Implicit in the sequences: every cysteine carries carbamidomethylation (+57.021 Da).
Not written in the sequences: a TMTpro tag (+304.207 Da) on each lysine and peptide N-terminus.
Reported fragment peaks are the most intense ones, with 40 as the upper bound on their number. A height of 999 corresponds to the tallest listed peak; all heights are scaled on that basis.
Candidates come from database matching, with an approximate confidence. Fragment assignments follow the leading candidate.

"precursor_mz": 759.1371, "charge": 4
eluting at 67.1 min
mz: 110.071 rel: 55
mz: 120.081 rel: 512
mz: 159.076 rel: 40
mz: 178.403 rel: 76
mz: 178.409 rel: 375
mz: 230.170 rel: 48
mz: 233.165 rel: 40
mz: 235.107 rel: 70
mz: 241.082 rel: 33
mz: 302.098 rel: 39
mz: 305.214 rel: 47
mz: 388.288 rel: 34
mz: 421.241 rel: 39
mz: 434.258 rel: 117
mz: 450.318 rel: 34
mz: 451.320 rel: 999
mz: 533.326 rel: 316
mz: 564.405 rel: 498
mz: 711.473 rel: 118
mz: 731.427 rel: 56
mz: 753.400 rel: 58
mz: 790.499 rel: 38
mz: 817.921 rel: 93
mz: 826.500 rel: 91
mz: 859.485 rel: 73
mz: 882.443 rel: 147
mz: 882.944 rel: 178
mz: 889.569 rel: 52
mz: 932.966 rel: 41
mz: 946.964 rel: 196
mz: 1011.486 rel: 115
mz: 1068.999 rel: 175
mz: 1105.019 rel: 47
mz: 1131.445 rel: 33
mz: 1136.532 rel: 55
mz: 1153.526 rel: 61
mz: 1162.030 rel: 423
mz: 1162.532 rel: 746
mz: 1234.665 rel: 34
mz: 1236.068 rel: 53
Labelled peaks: y1 +K = 451.320 | y2 +L = 564.405 | y3 +F = 711.473 | y4 +D = 826.500 | b1 +E = 434.258 | b2 +V = 533.326 | b4 +PT = 731.427 | b5 +Q = 859.485 | b8 +FLD = 1234.665 | b10²⁺ +RD = 753.400 | b11²⁺ +E = 817.921 | b12²⁺ +E = 882.443 | b13²⁺ +E = 946.964 | b14²⁺ +E = 1011.486 | b15²⁺ +D = 1068.999 | b17²⁺ +AD = 1162.030 | b17-NH3²⁺ = 1153.526 | internal DAD = 302.098 | immonium F = 120.081 | cleaved tag = 305.214 | b12²⁺ M+1 = 882.944 | b17²⁺ M+1 = 1162.532
Leading candidate: EVPTQFLDRDEEEEDADFLK
Estimated probability: 99%
Mods: only the fixed ones
Molecular formula: C121[13C]14H207N27[15N]4O47
Calculated monoisotopic mass: 3032.5112 Da
Precursor mass error: +2.7 ppm
Intensity explained: 81%
Bonds covered: 15 of 19
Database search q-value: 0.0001
Taxon: Homo sapiens

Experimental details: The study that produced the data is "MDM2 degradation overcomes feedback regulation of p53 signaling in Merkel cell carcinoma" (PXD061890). The sample analysed here came from Homo sapiens. Protein digestion was performed with trypsin. These are HCD spectra acquired on Orbitrap Fusion Lumos.